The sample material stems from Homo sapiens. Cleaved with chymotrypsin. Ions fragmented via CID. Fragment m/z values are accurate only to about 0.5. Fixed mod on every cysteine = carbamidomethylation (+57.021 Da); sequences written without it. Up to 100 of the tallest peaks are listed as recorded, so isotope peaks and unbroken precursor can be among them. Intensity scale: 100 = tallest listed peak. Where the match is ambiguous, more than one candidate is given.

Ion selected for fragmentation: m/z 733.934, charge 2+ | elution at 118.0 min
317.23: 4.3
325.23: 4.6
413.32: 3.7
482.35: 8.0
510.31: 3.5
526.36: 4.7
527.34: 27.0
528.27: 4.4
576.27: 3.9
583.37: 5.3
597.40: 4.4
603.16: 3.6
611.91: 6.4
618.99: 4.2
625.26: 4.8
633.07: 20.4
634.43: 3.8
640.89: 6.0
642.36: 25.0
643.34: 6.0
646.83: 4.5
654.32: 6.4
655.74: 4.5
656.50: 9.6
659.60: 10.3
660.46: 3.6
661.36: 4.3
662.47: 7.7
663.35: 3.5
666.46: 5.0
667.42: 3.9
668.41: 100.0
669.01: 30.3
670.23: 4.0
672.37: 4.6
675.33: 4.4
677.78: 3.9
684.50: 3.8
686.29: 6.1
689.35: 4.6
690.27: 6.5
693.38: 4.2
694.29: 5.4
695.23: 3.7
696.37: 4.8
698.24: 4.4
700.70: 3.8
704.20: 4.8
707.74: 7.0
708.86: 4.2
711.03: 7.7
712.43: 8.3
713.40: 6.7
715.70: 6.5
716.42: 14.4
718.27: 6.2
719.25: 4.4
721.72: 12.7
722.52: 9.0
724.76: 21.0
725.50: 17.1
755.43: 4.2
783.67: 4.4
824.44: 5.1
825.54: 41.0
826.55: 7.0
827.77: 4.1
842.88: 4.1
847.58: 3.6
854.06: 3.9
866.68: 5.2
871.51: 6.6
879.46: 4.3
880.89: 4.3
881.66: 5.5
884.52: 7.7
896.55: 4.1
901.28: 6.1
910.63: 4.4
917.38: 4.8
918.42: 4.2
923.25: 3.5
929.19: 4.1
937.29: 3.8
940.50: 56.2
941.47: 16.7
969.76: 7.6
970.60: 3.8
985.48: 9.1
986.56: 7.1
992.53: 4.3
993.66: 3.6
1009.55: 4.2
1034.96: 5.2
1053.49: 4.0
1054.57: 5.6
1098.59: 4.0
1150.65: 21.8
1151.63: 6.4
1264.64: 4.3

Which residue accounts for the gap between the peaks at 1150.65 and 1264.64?
For a gap of 113.99, the match is asparagine (N), with residue mass 114.04.

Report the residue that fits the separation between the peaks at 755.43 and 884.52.
The residue matching the gap of 129.09 is glutamate (E), residue mass 129.04.

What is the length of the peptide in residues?
13 residues long.

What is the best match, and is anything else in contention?
RVIITEIDPINAL
How sure: very strong
Other candidates: n/a

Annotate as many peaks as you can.
b12++	668.41
b8	940.50
b7	825.54
y5	527.34
y6	642.36
b10	1150.65
p-H2O++	724.76
b11++	633.07
b8 isotope	941.47
y9	985.48
b6	712.43
b4	482.35
y8	884.52
y9 isotope	986.56
b7 isotope	826.55
b10 isotope	1151.63
y6 isotope	643.34
b5	583.37
y5 isotope	528.27
y3	317.23
b11	1264.64
y7	755.43
y10	1098.59

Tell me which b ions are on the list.
b4, b5, b6, b7, b8, b10, b11 and b12.

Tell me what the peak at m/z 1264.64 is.
The signal at m/z 1264.64 is annotated b11: the first 11 residues (RVIITEIDPIN), charge 1+.